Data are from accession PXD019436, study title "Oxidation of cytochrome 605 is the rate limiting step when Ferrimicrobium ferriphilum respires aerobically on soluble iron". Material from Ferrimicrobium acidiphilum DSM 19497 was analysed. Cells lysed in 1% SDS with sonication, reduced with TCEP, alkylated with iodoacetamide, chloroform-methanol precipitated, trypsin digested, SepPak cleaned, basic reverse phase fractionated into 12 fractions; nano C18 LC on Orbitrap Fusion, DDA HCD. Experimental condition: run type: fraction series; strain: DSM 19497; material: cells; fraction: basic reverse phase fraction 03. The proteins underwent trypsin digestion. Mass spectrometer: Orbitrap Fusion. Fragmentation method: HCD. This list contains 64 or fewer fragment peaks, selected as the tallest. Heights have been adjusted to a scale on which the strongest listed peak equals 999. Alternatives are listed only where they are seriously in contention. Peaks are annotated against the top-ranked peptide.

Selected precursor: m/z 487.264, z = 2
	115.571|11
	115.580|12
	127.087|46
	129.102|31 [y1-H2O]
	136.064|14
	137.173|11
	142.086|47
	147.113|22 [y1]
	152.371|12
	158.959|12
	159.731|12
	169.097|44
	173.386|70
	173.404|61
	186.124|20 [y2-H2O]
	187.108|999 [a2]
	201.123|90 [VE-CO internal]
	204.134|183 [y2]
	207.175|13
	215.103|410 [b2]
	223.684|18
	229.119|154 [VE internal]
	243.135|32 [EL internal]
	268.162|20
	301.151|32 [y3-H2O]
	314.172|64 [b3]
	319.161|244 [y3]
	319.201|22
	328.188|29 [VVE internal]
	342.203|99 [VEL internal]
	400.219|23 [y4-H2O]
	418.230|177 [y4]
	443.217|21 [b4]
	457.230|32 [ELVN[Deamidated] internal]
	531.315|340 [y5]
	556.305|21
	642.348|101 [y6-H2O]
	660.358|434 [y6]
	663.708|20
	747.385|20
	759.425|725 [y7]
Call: DVVELVN[Deamidated]GK
Confidence: 99%
PTMs: deamidation on N7
Monoisotopic mass: 972.5128 Da
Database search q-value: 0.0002
Stretches of unproven order: D1-V2